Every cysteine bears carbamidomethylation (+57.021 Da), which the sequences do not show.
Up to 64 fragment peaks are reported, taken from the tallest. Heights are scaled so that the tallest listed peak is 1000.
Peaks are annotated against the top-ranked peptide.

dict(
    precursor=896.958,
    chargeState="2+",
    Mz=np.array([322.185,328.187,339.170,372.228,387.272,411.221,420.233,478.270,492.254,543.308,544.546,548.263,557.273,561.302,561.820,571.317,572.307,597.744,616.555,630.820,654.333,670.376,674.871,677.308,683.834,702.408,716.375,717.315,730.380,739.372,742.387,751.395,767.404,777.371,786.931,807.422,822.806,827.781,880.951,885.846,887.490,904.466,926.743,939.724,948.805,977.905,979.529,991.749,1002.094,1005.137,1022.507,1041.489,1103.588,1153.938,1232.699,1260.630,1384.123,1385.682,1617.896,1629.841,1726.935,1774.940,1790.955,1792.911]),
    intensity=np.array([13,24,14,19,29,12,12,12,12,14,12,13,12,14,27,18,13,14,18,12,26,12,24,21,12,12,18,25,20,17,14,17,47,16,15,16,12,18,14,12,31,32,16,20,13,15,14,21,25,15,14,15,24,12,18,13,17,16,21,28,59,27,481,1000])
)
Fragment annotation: 1792.911 [precursor], 767.404 [y6], 904.466 [y7], 1629.841 [y14], 654.333 [y5], 751.395 [y12(2+)], 742.387 [y12-H2O(2+)], 1260.630 [y10], 420.233 [y3], 630.820 [y10(2+)]
Likeliest peptide: YGAQLNELHLAYCLK (90%)
Modified residues: only the fixed ones; Elemental formula: C81H125N21O23S; Monoisotopic mass: 1791.8978 Da; Explained intensity: 46%; From protein: Ankyrin repeat and SOCS box protein 3 (Asb3, Q9WV72); Taxon: Mus musculus; Observed mass: 1791.901 Da

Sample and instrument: Sample species: Mus musculus. The proteins underwent trypsin digestion. Spectrometer: timsTOF Pro. Fragment peaks have been charge-reduced to 1+ wherever their charge could be determined.